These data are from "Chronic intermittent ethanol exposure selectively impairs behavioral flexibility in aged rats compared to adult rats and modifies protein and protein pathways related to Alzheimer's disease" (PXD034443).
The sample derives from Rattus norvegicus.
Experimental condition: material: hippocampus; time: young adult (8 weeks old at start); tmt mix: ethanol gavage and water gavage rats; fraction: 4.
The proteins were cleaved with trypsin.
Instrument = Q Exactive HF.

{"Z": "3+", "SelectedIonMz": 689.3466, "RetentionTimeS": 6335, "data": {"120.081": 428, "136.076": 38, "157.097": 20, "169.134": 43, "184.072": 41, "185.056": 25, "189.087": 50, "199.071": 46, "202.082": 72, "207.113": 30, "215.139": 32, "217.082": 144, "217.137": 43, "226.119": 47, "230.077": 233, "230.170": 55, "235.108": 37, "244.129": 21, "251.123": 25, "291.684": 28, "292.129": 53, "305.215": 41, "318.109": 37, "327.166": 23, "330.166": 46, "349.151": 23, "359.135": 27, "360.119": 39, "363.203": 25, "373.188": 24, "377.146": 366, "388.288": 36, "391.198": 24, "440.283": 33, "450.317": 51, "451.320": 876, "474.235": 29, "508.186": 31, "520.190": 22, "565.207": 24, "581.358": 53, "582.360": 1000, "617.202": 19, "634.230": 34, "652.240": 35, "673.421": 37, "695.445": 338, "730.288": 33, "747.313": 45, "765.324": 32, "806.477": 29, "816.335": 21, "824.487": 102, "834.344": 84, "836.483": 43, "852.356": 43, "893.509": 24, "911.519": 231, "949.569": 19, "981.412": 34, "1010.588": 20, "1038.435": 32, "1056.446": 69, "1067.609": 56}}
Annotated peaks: 451.320 -> y1, 582.360 -> y2, 291.684 -> y2^2, 695.445 -> y3, 824.487 -> y4, 911.519 -> y5, 1010.588 -> y6, 1067.609 -> y7, 230.077 -> b2, 377.146 -> b3, 508.186 -> b4, 565.207 -> b5, 652.240 -> b6, 765.324 -> b7, 852.356 -> b8, 1056.446 -> b10, 806.477 -> y4-18, 893.509 -> y5-18, 359.135 -> b3-18, 360.119 -> b3-17, 634.230 -> b6-18, 747.313 -> b7-18, 834.344 -> b8-18, 981.412 -> b9-18, 1038.435 -> b10-18, 202.082 -> a2, 349.151 -> a3, 157.097 -> internal-GV, 189.087 -> internal-SE-28, 199.071 -> internal-SE-18, 207.113 -> internal-SF-28, 217.082 -> internal-SE, 226.119 -> internal-GVS-18, 235.108 -> internal-SF, 244.129 -> internal-GVS, 292.129 -> internal-SFG, 330.166 -> internal-SEL, 391.198 -> internal-SFGV, 120.081 -> imm. F, 305.215 -> intact tag
Sequences that fit: {"NDFMGSLSFGVSELMK[+304.2071]": "99%"}
PTMs: a TMTpro tag on K16 | Chemical formula: C85[13C]7H145N19[15N]2O28S2 | Theoretical neutral mass: 2065.0185 Da | Precursor mass error: -0.3 ppm | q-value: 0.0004 | Protein: Protein kinase C alpha type (Prkca, P05696) | Protein's organism: Rattus norvegicus | Residues whose order the peaks leave open: N1-D2